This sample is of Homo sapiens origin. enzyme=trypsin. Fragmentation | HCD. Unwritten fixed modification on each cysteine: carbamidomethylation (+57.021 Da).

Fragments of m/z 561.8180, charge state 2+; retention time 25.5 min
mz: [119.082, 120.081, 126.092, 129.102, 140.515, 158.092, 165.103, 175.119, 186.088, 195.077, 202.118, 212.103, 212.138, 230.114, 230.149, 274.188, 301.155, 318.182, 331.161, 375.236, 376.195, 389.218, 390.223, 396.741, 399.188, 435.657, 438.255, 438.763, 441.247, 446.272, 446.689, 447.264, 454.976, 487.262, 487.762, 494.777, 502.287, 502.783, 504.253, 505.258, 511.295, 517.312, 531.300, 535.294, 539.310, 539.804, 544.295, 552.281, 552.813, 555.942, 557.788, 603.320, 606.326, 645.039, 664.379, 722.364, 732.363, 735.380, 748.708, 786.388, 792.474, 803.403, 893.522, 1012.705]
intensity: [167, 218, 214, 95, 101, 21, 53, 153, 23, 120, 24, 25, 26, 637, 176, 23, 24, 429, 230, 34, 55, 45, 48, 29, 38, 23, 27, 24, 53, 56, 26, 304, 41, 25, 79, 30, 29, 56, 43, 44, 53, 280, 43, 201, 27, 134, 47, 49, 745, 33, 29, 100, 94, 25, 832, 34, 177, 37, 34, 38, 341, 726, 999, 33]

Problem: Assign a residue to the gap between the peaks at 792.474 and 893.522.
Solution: Gap: 101.048 | Match: threonine (T) | Residue mass: 101.048

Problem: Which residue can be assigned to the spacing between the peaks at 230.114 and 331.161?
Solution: Spacing 101.047 -> threonine (T), residue mass 101.048.

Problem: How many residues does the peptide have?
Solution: 10 amino acid residues.

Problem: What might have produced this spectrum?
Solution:
#1 TQTKFAATVR	99%

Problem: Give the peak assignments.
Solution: 175.12: y1; 274.19: y2; 375.24: y3; 446.27: y4; 517.31: y5; 664.38: y6; 792.47: y7; 396.74: y7^2+; 893.52: y8; 447.26: y8^2+; 511.30: y9^2+; 230.11: b2; 331.16: b3; 606.33: b5; 158.09: y1-NH3; 438.26: y8-H2O^2+; 502.29: y9-H2O^2+; 502.78: y9-NH3^2+; 212.10: b2-H2O; 441.25: b4-H2O; 202.12: a2; 552.81: p-H2O^2+; 212.14: int TK-H2O; 230.15: int TK; 120.08: Imm-F

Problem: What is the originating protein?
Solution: Signal transducer and activator of transcription 5A (STAT5A, P42229), residues 344 to 353 (not unique: other genes encoding it, 1).